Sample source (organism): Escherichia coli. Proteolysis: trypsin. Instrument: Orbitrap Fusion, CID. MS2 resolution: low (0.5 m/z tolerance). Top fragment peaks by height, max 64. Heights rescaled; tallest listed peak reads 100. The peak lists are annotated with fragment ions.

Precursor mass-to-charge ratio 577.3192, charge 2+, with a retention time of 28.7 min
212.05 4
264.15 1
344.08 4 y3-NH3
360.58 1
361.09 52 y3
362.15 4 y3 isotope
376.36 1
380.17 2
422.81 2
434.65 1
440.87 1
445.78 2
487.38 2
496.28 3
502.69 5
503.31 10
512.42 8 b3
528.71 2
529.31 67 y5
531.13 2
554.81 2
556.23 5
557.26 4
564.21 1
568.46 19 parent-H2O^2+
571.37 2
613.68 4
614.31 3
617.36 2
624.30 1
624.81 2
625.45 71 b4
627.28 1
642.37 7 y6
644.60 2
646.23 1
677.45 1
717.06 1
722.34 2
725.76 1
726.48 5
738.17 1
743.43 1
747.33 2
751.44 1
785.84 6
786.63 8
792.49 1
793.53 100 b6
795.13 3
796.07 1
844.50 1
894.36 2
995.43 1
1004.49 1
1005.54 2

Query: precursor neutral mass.
Result 1152.624 Da; calc: (m/z − 1.00728) × 2.

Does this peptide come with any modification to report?
Yes, as follows: a TMT 6/10/11-plex tag on the N-terminus.

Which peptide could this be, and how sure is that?
* (tmt)-GPQLPAPNM 99%

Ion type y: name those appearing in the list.
y3, y5 and y6.

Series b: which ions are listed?
b3, b4 and b6.

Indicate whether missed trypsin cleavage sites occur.
Missed sites: 0.